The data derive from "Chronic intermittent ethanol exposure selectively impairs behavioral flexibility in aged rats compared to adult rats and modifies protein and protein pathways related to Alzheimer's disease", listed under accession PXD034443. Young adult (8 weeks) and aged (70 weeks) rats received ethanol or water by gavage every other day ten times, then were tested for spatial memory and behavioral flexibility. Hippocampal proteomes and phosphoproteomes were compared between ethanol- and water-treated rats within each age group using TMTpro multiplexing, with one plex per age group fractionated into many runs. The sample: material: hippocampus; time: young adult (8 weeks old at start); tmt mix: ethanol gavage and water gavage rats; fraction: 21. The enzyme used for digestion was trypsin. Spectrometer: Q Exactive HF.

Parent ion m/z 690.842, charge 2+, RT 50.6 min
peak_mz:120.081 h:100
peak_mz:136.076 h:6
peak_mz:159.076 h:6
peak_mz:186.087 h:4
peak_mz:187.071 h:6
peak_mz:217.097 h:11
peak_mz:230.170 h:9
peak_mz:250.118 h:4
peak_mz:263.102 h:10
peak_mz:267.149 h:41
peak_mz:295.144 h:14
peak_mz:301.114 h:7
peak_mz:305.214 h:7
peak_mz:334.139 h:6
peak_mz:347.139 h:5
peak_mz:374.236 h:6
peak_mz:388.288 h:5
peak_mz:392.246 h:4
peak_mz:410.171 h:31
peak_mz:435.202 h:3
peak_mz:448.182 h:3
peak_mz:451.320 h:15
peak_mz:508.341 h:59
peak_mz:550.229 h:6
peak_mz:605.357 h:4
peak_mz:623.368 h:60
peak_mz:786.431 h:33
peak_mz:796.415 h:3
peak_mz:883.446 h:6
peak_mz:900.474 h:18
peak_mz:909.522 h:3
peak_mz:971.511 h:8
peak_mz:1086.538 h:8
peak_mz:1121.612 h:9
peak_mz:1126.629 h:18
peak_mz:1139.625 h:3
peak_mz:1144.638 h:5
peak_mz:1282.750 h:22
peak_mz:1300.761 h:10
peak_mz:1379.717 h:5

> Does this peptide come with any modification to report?
Yes, modified as follows: a TMTpro tag on K9.

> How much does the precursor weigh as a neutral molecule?
1379.669 Da = 2 × (m/z − 1.00728).

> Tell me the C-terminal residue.
K, lysine.

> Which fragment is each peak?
{"y1 +K[+304.2071]": 451.320, "y2 +G": 508.341, "y3 +D": 623.368, "y4 +Y": 786.431, "y5 +N": 900.474, "y6 +A": 971.511, "y7 +D": 1086.538, "b2 +FF": 295.144, "b3 +D": 410.171, "y3-H2O": 605.357, "y5-NH3": 883.446, "a2": 267.149, "int DA-CO": 159.076, "int AN": 186.087, "int DA": 187.071, "int FD": 263.102, "int DAN": 301.114, "int FDA": 334.139, "int FDAN": 448.182, "imm F": 120.081, "imm Y": 136.076, "intact tag": 305.214}

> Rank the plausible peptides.
FFDANYDGK[+304.2071]
Certainty: 99%
Could also be: none close